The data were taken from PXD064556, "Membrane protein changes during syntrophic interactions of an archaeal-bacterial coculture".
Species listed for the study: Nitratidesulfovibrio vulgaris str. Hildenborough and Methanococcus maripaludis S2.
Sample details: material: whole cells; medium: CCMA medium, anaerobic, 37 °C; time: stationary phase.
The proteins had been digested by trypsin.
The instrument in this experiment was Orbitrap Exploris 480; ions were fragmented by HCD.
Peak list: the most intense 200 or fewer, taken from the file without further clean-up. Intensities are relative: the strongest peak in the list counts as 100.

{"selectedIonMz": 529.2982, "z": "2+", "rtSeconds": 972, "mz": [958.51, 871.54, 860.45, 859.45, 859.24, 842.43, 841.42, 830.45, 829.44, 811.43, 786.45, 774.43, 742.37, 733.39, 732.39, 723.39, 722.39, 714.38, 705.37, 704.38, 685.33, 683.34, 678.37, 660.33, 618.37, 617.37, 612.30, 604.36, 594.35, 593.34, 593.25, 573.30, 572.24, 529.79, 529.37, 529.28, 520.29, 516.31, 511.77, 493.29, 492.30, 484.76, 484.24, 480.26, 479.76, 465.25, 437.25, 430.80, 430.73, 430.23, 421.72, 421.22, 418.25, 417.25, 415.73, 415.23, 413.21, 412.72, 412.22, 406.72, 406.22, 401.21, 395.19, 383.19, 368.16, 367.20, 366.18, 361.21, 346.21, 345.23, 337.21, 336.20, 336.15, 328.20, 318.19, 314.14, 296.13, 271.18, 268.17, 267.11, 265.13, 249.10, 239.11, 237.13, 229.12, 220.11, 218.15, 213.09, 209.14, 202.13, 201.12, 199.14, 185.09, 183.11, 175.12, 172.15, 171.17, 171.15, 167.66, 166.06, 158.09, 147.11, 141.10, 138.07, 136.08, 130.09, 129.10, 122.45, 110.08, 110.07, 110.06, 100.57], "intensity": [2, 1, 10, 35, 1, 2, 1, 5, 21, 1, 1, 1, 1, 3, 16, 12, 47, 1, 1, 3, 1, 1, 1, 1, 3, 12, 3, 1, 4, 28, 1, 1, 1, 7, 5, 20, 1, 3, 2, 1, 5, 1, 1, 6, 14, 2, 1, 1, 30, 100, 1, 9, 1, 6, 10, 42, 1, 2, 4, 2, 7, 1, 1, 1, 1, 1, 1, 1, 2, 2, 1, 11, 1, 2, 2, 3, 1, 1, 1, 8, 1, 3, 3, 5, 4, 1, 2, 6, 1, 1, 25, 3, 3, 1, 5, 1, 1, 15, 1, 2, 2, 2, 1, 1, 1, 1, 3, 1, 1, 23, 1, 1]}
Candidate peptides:
- VVHETFGIR: 99%
Elemental formula: C48H76N14O13; Calculated monoisotopic mass: 1056.5716 Da; Mass error: +9.7 ppm; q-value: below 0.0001; From protein: Glyceraldehyde-3-phosphate dehydrogenase (gap-2, Q72A53); Species: Nitratidesulfovibrio vulgaris; Measured neutral mass: 1056.582 Da; Order taken from the database: G7-I8
Fragment matches: 175.12 y1; 345.23 y3; 492.30 y4; 593.34 y5; 722.39 y6; 859.45 y7; 430.23 y7 2+; 958.51 y8; 479.76 y8 2+; 199.14 b2; 336.20 b3; 465.25 b4; 158.09 y1-NH3; 271.18 y2-NH3; 328.20 y3-NH3; 704.38 y6-H2O; 842.43 y7-NH3; 421.22 y7-H2O 2+; 318.19 b3-H2O; 171.15 a2; 437.25 a4; 520.29 precursor-H2O 2+; 209.14 int(VH-CO); 237.13 int(VH); 239.11 int(HE-CO); 249.10 int(HE-H2O); 267.11 int(HE); 366.18 int(VHE); 368.16 int(HET); 110.07 imm H; 172.15 a2 13C; 337.21 b3 13C; 421.72 y7-H2O 2+ 13C; 430.73 y7 2+ 13C; 480.26 y8 2+ 13C; 723.39 y6 13C; 860.45 y7 13C
Further peaks fit a co-eluting peptide: DIPDTVAQAK [z=2] - 147.11 y1; 218.15 y2; 229.12 b2; 346.21 y3; 417.25 y4; 617.37 y6; 732.39 y7; 829.44 y8